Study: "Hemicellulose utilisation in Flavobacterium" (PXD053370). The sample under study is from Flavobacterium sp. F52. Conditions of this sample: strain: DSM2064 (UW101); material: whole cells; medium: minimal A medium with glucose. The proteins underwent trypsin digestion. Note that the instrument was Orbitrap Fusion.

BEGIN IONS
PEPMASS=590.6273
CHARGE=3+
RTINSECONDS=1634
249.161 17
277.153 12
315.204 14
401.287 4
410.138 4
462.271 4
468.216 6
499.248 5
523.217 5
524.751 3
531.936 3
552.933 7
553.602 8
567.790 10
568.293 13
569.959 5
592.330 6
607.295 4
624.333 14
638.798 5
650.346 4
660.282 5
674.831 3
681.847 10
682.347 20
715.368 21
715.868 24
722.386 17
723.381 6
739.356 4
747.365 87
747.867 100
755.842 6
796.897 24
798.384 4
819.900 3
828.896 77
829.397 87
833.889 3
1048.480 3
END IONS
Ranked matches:
- IYMDIHM(+15.99)KPYFPAK (99%)
Calculated monoisotopic mass: 1768.8681 Da | Mass error: -4.5 ppm | Order not shown by the fragments: H6-K8, P9-Y10, P12-K14
Interpreted peaks: 249.16 -> a2, 277.15 -> b2, 315.20 -> y3, 410.14 -> YMD internal, 462.27 -> y4, 523.22 -> b4, 524.75 -> b8 2+, 552.93 -> y13 3+, 567.79 -> y9 2+, 568.29 -> y9 2+ M+1, 592.33 -> y10-CH4SO 2+, 624.33 -> y10 2+, 681.85 -> y11 2+, 715.37 -> y12-CH4SO 2+, 715.87 -> y12-CH4SO 2+ M+1, 722.39 -> y6, 747.37 -> y12 2+, 747.87 -> y12 2+ M+1, 796.90 -> y13-CH4SO 2+, 819.90 -> y13-H2O 2+, 828.90 -> y13 2+, 829.40 -> y13 2+ M+1, 1048.48 -> b8